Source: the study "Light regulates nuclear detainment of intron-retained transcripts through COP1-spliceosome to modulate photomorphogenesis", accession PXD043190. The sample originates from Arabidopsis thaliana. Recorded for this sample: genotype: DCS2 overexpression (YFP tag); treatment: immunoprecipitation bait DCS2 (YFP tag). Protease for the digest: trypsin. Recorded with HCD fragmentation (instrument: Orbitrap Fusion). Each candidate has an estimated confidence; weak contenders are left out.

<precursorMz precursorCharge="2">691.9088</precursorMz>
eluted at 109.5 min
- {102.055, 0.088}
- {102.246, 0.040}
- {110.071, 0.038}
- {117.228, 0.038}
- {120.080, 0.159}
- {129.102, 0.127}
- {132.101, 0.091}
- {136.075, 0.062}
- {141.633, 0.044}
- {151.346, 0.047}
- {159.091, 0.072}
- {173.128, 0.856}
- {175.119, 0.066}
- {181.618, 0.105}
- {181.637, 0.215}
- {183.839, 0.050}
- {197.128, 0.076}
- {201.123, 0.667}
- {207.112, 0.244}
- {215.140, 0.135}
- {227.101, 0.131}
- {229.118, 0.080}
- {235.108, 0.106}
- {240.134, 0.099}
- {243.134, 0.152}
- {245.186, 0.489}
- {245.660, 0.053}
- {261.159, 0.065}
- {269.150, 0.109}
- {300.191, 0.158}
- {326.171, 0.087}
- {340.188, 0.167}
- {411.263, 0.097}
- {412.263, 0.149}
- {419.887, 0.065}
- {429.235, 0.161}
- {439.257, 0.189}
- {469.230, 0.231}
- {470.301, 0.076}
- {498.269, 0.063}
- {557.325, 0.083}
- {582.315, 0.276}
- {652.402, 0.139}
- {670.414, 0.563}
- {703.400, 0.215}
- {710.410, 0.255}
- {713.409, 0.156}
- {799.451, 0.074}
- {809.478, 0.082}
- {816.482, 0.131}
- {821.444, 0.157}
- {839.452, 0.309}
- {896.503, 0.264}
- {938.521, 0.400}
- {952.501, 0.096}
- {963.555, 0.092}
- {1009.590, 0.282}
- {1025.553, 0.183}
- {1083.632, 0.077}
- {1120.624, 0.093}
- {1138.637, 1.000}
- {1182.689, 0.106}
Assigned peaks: b10+ (1138.637), a2+ (173.128), b2+ (201.123), b6+ (670.414), y2+ (245.186), b9+ (1009.590), int(PELEI) (582.315), b8+ (896.503), int(PELE) (469.230), int(LPE) (340.188), b4+ (429.235), b3+ (300.191), y6+ (713.409), int(EL) (243.134), b6-H2O+ (652.402), int(EL-CO) (215.140), int(PE) (227.101), y10+ (1182.689), b10-H2O+ (1120.624), y1+ (132.101), Imm-E (102.055), b5+ (557.325), int(VE) (229.118), y9+ (1083.632)
First choice: SLVEKLPELEIL
Est. probability: 0.99
Alternatives: n/a
Formula: C64H111N13O20; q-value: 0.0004; Measured neutral mass: 1381.803 Da